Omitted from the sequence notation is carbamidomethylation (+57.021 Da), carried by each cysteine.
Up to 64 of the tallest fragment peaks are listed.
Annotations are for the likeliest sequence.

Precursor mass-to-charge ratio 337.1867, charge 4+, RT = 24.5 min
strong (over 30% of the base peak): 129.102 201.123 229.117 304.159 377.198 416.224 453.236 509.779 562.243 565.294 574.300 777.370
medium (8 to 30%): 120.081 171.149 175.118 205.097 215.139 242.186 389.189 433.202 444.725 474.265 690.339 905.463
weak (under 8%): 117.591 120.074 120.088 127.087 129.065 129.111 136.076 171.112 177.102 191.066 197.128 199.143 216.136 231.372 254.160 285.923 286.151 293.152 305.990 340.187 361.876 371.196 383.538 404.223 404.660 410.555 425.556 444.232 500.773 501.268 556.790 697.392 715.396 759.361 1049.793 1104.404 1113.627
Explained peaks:
mz,ion
509.779,y8++
565.294,y9-H2O++
777.370,y6+
453.236,y7++
416.224,y10+++
574.300,y9++
201.123,int VE-CO
562.243,y4+
304.159,y2+
229.117,int VE
389.189,y6++
171.149,a2+
433.202,y3+
175.118,y1+
690.339,y5+
444.725,y7-NH3++
905.463,y7+
242.186,int IK
340.187,y8+++
500.773,y8-H2O++
444.232,y7-H2O++
759.361,y6-H2O+
199.143,b2+
501.268,y8-NH3++
286.151,y2-H2O+
Likeliest peptide: VVEIKSKEEER
Conf.: 99%
Mods: none; Elemental formula: C57H100N16O21; Theoretical neutral mass: 1344.7249 Da; Error: -5.3 ppm; Bonds covered: 10 of 10; Protein match: Myelin protein zero-like protein 2 (MPZL2, O60487)

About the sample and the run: Species of origin: Homo sapiens. Proteolysis: trypsin. Fragmentation was carried out by HCD.